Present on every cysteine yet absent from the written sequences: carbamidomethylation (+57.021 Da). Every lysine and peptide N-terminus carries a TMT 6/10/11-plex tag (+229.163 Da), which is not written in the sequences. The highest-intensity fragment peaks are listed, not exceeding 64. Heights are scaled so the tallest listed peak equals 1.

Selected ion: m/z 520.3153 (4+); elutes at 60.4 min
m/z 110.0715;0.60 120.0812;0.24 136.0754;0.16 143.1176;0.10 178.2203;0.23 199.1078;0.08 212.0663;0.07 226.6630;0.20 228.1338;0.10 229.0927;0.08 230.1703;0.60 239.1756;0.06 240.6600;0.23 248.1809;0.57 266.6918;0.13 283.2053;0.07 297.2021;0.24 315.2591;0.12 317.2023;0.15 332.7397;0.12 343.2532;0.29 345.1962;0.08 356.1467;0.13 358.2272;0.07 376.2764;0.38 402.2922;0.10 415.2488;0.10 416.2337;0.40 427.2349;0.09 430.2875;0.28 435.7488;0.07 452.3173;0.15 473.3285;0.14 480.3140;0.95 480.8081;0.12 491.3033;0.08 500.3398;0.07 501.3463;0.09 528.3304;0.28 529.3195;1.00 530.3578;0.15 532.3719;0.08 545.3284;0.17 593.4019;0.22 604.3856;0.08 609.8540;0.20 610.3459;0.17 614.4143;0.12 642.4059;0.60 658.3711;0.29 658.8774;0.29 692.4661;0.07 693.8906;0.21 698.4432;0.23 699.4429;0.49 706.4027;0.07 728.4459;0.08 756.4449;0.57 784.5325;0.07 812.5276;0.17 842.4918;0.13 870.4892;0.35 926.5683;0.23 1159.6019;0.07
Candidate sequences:
- LHLVAPEELLSDRK: 0.99
Mods: only the fixed ones | Monoisotopic mass: 2077.2301 Da | Mass error: +0.9 ppm | Matched intensity: 39% | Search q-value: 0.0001 | Protein: Transforming, acidic coiled-coil containing protein 2 (Tacc2, A0A140LHH8) | Location: 1740-1753 | Species: Mus musculus | Measured neutral mass: 2077.232 Da | Stretches of unproven order: L9-D12
Matched peaks: {"480.3140": "b2", "230.1703": "tag ion", "110.0715": "immonium H", "376.2764": "y1", "343.2532": "b1", "658.8774": "y9++ iso1", "658.3711": "y9++", "297.2021": "b3++", "240.6600": "b2++", "593.4019": "b3", "693.8906": "y10++", "609.8540": "y8++", "545.3284": "y7++", "452.3173": "a2", "356.1467": "int(PEE)", "266.6918": "y2++", "480.8081": "y6++", "315.2591": "a1", "532.3719": "y2", "692.4661": "b4"}

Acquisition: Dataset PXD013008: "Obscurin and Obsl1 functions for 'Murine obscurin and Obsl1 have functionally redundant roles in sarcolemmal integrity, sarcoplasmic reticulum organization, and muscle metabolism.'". The sample under study is from Mus musculus. Experimental condition: run type: fraction series; material: soleus muscle. The enzyme used for digestion was trypsin. Spectra were acquired by HCD fragmentation; the instrument was LTQ Orbitrap Elite.